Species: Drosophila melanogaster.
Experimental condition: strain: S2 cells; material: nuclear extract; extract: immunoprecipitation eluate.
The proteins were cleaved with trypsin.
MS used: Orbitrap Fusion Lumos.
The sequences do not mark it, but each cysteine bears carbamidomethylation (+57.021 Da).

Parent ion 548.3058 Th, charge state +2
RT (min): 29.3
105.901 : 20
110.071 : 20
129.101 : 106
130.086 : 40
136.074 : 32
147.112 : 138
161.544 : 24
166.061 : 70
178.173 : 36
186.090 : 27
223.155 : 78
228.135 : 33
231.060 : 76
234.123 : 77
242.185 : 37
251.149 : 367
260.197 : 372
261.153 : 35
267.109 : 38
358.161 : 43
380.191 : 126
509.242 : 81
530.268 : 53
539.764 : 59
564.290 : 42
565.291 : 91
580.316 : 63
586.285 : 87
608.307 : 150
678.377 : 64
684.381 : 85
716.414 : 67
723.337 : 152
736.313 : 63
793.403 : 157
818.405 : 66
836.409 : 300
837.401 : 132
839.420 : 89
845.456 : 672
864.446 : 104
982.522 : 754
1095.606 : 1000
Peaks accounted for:
- 110.071: immonium H
- 129.101: y1-H2O
- 130.086: y1-NH3
- 147.112: y1
- 223.155: a2
- 242.185: y2-H2O
- 251.149: b2
- 260.197: y2
- 267.109: internal-HE
- 358.161: internal-EEV
- 380.191: b3
- 509.242: b4
- 608.307: b5
- 716.414: y6
- 818.405: b7-H2O
- 836.409: b7
- 845.456: y7
- 982.522: y8
- 1095.606: precursor
Best match: LHEEVIDIK, 99%
Molecular formula: C49H82N12O16; Share of listed intensity explained: 73%; Taxon: Drosophila melanogaster; Measured neutral mass: 1094.597 Da; Residues whose order the peaks leave open: I6-D7